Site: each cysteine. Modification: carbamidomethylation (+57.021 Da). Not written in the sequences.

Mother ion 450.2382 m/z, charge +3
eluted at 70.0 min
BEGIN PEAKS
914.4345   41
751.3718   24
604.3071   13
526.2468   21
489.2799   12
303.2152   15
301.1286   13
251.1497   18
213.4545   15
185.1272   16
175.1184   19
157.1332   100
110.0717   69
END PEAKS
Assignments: 175.1184: y1, 303.2152: y2, 489.2799: y4, 604.3071: y5, 751.3718: y6, 914.4345: y7, 526.2468: y8(2+), 185.1272: b2, 157.1332: a2, 251.1497: LH internal, 301.1286: HY internal, 110.0717: imm. H
Leading candidate: ALLHYFDGEKR
P(correct): 99%
Alternatives: -
Molecular formula: C62H93N17O17 | Theoretical neutral mass: 1347.6935 Da | Intensity explained: 96% | Cleavages seen: 8 of 10 | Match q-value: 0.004 | Protein match: 50S ribosomal protein L2 (rplB, A0ACD4B3S3) | Position in protein: 93-103 | Observed mass: 1347.693 Da | Specificity: one end was not made by the enzyme | Order not shown by the fragments: A1-L2, G8-E9

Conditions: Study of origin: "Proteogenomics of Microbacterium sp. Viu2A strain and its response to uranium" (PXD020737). Sample organism: Microbacterium sp. The sample: strain: Viu2A. Enzyme: trypsin. The data come from Q Exactive HF.